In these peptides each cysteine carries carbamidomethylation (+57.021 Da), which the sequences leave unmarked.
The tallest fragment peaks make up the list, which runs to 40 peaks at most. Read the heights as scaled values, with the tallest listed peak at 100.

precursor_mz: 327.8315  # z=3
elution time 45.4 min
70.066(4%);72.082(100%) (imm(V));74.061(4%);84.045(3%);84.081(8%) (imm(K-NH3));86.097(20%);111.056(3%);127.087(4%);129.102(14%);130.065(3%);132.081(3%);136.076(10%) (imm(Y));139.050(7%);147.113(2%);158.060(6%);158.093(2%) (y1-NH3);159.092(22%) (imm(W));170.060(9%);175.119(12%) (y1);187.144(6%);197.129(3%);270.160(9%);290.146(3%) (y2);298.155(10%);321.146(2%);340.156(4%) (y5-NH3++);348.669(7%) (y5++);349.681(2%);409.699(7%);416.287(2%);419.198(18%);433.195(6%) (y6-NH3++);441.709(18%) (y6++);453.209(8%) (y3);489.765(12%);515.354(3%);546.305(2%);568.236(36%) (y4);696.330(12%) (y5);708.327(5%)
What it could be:
  VWKDYDR | very high
Formula: C45H64N12O13
Mass error: +1.1 ppm
Explained intensity: 60%
Protein match: Reticulocalbin-1 (RCN1, Q15293)
Organism: Homo sapiens
Residues the ladder does not order: none

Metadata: Species sampled: Homo sapiens. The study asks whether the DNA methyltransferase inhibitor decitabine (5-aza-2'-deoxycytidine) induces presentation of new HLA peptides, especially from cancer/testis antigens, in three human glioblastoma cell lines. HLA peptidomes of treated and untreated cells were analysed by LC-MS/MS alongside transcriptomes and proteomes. Conditions of this sample: material: glioblastoma cell line cells. The experiment used HCD for fragmentation.